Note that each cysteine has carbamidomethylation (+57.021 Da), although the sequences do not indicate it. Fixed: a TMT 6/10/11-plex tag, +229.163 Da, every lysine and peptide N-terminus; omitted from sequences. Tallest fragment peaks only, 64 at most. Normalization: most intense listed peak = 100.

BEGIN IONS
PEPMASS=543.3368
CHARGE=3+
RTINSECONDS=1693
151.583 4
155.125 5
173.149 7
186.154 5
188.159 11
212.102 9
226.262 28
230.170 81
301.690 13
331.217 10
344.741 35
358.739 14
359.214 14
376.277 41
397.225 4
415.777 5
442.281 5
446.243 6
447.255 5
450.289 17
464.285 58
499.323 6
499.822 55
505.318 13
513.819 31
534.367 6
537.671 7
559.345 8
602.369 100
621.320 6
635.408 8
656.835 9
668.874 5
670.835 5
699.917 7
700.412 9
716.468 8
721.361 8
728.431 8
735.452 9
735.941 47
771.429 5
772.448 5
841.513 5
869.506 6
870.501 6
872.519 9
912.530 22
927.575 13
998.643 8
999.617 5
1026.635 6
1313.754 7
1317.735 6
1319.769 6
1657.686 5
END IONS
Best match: EKPNVPEK
Confidence: 0.99
Intensity explained: 54%
Taxon: Homo sapiens
Observed mass: 1626.989 Da
Order not fixed by the main ion series: P3-N4
Peak identities:
- internal PN, 212.102
- whole tag, 230.170
- y3^2, 301.690
- a1, 331.217
- b2^2, 358.739
- b1, 359.214
- y1, 376.277
- b4^2, 464.285
- y2, 505.318
- b5^2, 513.819
- parent-NH3^3, 537.671
- y3, 602.369
- y7^2, 635.408
- b2, 716.468
- y6, 912.530
- b4, 927.575
- a5, 998.643
- b5, 1026.635

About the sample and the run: The sample under study is from Homo sapiens. Experimental condition: strain: SaOS-2; material: osteosarcoma cells; tmt mix: MST4 overexpression and empty vector control, three replicates each. The digestion used trypsin. Note that the data were acquired on Orbitrap Fusion with HCD fragmentation.